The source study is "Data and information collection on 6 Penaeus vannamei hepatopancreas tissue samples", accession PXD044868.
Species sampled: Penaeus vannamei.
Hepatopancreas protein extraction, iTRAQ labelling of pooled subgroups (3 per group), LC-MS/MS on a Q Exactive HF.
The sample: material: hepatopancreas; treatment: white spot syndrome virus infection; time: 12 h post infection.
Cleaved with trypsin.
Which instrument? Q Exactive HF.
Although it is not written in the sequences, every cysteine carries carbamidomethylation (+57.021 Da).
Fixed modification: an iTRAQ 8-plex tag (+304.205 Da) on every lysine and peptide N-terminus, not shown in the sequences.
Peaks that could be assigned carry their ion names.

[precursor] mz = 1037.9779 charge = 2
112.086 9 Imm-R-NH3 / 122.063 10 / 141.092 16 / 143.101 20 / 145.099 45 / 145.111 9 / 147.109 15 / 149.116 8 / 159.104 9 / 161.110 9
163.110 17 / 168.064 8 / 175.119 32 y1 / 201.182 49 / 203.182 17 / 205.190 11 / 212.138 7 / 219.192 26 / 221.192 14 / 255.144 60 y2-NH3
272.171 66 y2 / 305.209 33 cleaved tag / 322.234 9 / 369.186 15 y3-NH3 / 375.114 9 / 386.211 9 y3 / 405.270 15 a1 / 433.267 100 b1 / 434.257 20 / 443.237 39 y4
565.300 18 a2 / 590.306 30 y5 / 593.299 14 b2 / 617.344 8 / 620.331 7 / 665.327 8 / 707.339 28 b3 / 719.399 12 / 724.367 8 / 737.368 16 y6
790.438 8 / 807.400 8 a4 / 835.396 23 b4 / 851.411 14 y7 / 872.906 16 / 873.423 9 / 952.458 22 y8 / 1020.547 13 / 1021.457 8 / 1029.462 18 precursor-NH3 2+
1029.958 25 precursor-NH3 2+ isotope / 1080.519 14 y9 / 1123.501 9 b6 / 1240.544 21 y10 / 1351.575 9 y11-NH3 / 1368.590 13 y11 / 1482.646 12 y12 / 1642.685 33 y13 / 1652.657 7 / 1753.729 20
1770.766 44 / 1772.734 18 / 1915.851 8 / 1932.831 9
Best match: QCNQCQTNFFGNPR, probability 0.99
Modifications: only the fixed ones
Molecular formula: C79[13C]7H131N28[15N]O27S2
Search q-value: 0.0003
Organism: Penaeus vannamei
Neutral mass: 2073.941 Da
Residues whose order the peaks leave open: none